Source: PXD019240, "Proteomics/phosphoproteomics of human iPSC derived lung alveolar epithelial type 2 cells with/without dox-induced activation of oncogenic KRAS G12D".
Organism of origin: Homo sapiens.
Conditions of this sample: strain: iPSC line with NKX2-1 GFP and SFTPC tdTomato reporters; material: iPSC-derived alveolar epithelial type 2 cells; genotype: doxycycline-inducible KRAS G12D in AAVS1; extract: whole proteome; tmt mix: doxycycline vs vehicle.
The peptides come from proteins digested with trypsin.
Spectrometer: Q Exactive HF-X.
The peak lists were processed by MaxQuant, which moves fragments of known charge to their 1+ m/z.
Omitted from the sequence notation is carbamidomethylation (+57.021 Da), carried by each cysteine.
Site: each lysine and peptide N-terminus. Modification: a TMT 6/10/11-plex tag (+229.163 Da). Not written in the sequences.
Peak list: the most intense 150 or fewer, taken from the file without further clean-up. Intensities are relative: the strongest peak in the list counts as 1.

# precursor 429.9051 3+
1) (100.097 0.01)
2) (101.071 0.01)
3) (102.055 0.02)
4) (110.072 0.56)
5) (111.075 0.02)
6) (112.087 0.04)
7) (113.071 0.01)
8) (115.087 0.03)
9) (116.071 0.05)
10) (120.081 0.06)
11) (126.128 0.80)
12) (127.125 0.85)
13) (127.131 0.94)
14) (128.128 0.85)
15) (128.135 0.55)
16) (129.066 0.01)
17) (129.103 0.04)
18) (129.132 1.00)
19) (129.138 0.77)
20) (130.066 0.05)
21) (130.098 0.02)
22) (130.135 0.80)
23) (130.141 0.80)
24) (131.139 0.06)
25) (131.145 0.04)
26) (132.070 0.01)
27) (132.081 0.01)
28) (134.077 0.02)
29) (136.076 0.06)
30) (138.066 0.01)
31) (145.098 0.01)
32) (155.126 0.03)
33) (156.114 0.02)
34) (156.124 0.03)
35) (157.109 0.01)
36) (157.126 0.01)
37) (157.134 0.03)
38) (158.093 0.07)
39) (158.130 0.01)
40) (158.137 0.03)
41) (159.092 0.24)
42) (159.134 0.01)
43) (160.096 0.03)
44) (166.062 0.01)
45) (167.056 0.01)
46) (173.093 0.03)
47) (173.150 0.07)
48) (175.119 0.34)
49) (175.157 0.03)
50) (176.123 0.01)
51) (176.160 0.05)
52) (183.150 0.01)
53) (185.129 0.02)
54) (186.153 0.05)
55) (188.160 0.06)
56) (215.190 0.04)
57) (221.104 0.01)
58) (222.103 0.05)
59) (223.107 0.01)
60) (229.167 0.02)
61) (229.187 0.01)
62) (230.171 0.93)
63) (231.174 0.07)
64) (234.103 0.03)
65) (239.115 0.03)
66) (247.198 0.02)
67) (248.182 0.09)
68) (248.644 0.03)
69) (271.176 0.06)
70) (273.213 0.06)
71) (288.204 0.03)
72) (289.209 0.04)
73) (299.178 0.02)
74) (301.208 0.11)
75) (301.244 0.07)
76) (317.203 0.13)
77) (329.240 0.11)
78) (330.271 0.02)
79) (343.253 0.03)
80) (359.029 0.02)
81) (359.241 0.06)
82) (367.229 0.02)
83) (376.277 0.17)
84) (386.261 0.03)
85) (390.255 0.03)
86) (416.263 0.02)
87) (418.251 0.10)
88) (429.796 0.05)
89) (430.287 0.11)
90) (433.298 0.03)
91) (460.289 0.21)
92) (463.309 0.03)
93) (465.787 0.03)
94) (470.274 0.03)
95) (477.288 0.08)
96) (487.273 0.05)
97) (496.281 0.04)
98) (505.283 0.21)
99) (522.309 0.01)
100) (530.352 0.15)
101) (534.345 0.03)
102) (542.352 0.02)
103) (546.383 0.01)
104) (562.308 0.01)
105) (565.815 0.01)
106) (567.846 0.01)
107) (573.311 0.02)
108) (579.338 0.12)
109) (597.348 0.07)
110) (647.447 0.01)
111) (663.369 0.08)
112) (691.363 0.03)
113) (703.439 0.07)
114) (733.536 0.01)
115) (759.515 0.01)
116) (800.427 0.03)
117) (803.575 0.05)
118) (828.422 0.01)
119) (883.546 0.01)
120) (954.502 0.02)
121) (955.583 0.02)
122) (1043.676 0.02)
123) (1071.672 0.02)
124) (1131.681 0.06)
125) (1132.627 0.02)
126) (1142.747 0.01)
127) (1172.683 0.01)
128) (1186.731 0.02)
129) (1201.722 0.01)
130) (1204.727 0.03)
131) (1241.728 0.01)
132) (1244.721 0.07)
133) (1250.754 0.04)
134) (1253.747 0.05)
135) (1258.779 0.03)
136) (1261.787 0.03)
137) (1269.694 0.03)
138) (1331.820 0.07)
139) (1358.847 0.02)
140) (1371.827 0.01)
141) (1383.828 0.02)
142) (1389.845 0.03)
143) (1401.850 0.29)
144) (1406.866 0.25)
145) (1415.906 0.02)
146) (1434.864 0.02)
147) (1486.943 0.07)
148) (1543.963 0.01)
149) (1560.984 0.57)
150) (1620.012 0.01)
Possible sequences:
* STSWHTALR - 99%
Theoretical neutral mass: 1286.6934 Da; Precursor error: +0.0 ppm; Share of listed intensity explained: 71%; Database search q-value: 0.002; Protein: Triple functional domain protein (TRIO, O75962); Residues: 2629-2637; Organism: Homo sapiens; Measured neutral mass: 1286.693 Da; Residues whose order the peaks leave open: none
Ions assigned:
110.07 → H immonium
111.08 → H immonium M+1
112.09 → R-NH3 immonium
126.13 → reporter ion
127.13 → reporter ion
127.13 → reporter ion
128.13 → reporter ion
128.14 → reporter ion
129.13 → reporter ion
129.14 → reporter ion
130.14 → reporter ion
130.14 → reporter ion
131.14 → reporter ion
131.15 → reporter ion
157.11 → y1-H2O
158.09 → y1-NH3
159.09 → W immonium
160.10 → W immonium M+1
175.12 → y1
176.12 → y1 M+1
230.17 → cleaved tag
231.17 → cleaved tag M+1
271.18 → y2-NH3
288.20 → y2
289.21 → a1
299.18 → y5^2+
317.20 → b1
359.24 → y3
390.26 → a2
418.25 → b2
460.29 → y4
477.29 → a3
487.27 → b3-H2O
505.28 → b3
579.34 → y5-H2O
597.35 → y5
663.37 → a4
691.36 → b4
800.43 → a5
828.42 → b5